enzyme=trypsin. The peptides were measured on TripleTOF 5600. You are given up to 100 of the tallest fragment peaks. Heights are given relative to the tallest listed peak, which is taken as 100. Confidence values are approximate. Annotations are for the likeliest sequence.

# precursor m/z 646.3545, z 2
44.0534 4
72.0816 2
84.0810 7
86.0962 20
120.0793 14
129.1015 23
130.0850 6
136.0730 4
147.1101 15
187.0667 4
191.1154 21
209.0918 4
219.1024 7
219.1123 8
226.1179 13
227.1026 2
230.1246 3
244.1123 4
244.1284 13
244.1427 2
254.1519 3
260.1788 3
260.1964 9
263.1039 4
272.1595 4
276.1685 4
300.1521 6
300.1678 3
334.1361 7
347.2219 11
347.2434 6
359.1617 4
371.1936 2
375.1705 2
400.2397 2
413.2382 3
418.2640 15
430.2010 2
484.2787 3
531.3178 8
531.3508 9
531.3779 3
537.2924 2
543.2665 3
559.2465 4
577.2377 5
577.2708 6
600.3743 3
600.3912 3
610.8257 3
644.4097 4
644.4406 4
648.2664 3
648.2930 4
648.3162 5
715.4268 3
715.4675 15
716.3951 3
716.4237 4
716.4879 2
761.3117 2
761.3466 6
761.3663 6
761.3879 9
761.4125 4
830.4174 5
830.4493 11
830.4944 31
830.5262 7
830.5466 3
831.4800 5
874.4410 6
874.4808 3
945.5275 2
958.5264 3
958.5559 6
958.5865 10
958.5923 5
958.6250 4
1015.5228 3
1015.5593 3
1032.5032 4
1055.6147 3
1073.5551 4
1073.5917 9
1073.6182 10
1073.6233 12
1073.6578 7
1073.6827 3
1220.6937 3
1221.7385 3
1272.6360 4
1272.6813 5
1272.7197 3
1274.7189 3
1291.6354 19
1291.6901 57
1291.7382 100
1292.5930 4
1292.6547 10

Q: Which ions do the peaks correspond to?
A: immonium K-NH3 (84.0810); immonium L/I (86.0962); immonium F (120.0793); y1-H2O (129.1015); y1-NH3 (130.0850); y1 (147.1101); a2 (191.1154); b2 (219.1123); int(IAS-H2O) (254.1519); y2 (260.1964); int(IAS) (272.1595); int(DAI) (300.1521); b3 (334.1361); y3 (347.2219); y4-H2O (400.2397); int(DAII) (413.2382); y4 (418.2640); y5 (531.3508); y10++ (537.2924); b5-H2O (559.2465); b5 (577.2708); y11++ (610.8257); y6 (644.4406); b6 (648.2930); y7 (715.4675); b7 (761.3879); y8 (830.4944); b8 (874.4808); b9 (945.5275); y9 (958.5923); b10-NH3 (1015.5228); b10 (1032.5032); y10-H2O (1055.6147); y10 (1073.6182); y11 (1220.6937); prec (1291.7382)

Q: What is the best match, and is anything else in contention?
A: AFDKDAIIASLK (prob. 0.99)

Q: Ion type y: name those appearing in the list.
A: y1, y2, y3, y4, y5, y6, y7, y8, y9, y10 and y11.

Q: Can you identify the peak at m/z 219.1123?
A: mz=219.1123; ion=b2; description=the first 2 residues (AF), charge 1+

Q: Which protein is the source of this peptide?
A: Large ribosomal subunit protein bL12 (rplL, A5VIB0, Limosilactobacillus reuteri), residues 2 to 13.

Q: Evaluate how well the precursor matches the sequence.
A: By calculation the m/z is 646.3665, which means an error of -18.5 ppm.